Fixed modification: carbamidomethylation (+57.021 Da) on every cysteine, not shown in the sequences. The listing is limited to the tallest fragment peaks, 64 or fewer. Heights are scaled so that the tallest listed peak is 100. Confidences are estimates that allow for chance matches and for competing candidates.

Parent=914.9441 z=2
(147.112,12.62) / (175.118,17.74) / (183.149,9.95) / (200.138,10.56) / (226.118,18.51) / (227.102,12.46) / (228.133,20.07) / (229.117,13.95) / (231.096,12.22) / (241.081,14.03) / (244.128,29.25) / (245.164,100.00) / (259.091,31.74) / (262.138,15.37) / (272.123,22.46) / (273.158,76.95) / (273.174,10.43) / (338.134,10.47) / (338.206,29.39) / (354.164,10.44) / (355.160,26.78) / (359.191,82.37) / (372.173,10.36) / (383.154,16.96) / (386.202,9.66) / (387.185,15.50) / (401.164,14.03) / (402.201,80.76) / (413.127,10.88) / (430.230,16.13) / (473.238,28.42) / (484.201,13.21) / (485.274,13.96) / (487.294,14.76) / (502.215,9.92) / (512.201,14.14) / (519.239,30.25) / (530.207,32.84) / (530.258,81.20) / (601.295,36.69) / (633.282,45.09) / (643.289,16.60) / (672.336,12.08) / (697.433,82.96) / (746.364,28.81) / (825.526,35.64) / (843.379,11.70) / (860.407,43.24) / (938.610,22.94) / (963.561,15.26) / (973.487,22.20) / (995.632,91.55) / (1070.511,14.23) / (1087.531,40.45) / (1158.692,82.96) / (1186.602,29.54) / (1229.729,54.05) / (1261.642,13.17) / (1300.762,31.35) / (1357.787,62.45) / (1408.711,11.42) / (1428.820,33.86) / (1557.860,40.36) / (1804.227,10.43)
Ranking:
* N[Deamidated]GVEEIVNINLNDQEK (prob. 98%)
Mods: deamidation on N1
Molecular formula: C76H125N21O31
Theoretical neutral mass: 1827.8850 Da
Explained intensity: 25%
Bond coverage: 11 of 15
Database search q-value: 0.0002
Precursor neutral mass: 1827.874 Da
Residues the ladder does not order: N1-V3, D13-E15
Fragment ions: y1 at 147.112 | a3 at 244.128 | b3 at 272.123 | EEI-H2O internal at 354.164 | EEI internal at 372.173 | b4-H2O at 383.154 | y3-H2O at 386.202 | y3-NH3 at 387.185 | b4 at 401.164 | y4-NH3 at 502.215 | b5-H2O at 512.201 | y4 at 519.239 | b5 at 530.207 | y5 at 633.282 | b6 at 643.289 | y6 at 746.364 | y7-NH3 at 843.379 | y7 at 860.407 | y8 at 973.487 | y9-NH3 at 1070.511 | y9 at 1087.531 | y10 at 1186.602

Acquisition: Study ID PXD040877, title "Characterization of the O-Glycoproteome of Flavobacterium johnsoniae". Organism of origin: Flavobacterium johnsoniae UW101. Sample conditions: strain: UW101; material: soluble fraction; extract: SDS-PAGE gel bands, trypsin digest. Protein digestion was performed with trypsin. Data were collected on Orbitrap Fusion Lumos.